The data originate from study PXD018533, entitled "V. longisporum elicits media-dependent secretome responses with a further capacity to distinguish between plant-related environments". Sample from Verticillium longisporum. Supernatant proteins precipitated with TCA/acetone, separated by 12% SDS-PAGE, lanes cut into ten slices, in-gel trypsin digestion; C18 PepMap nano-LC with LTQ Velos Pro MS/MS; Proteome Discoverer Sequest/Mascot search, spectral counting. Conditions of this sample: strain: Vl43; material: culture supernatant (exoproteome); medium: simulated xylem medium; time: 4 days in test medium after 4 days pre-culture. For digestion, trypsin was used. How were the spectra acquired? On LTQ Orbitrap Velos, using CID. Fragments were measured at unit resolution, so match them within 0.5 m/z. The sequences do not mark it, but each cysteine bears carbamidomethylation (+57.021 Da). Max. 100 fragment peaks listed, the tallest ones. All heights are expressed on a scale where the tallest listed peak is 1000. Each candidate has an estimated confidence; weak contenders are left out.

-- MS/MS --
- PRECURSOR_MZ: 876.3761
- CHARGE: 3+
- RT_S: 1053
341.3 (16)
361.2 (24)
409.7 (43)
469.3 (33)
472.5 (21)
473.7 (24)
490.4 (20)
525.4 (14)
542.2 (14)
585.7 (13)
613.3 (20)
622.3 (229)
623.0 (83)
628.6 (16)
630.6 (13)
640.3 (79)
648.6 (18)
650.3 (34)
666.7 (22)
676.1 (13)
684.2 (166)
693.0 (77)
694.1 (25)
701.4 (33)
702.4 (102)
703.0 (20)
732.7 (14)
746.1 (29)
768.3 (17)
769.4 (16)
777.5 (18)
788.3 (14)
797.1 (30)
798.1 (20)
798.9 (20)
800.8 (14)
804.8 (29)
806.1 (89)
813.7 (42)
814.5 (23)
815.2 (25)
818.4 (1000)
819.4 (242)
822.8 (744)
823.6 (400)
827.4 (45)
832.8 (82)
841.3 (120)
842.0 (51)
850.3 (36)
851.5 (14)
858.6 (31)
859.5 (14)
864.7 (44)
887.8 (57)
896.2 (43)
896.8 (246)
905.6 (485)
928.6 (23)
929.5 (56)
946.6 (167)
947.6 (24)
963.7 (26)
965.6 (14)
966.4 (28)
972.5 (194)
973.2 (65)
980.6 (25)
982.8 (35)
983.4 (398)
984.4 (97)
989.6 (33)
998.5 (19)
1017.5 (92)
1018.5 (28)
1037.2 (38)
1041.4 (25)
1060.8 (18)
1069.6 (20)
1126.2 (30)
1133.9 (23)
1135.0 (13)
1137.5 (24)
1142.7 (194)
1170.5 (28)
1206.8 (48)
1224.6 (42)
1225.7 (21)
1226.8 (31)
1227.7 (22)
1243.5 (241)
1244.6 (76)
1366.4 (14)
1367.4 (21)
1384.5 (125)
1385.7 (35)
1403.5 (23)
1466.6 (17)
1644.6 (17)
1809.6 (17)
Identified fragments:
818.4	y_7
822.8	y_15++
905.6	b_17++
983.4	b_9
896.8	b_17-NH3++ or b_17-H2O++
819.4	y_7 isotope
1243.5	y_11
622.3	y_11++
972.5	y_18++
1142.7	y_21++
946.6	y_8
684.2	b_6
1384.5	b_13
841.3	b_16++
702.4	y_12++
984.4	b_9 isotope
1017.5	y_9
806.1	b_15++
693.0	b_13++
1244.6	y_11 isotope
409.7	y_7++
1224.6	b_12
1385.7	b_13 isotope
650.3	y_5
989.6	b_19++
966.4	b_9-NH3
1018.5	y_9 isotope
1137.5	b_11
947.6	y_8 isotope
473.7	y_8++
1403.5	y_12
1225.7	b_12 isotope
1069.6	b_20++
Proposed sequence: NTKPNEPSDPGSCPEAQPACEGER (99%)
Mods: only the fixed ones | Formula: C104H163N33O43S2 | Monoisotopic mass: 2626.1024 Da | Mass error: +1.6 ppm | Explained intensity: 71% | Order taken from the database: N1-K3, P4-E6, P7-D9, P10-G11, P14-E15, P18-A19, E21-R24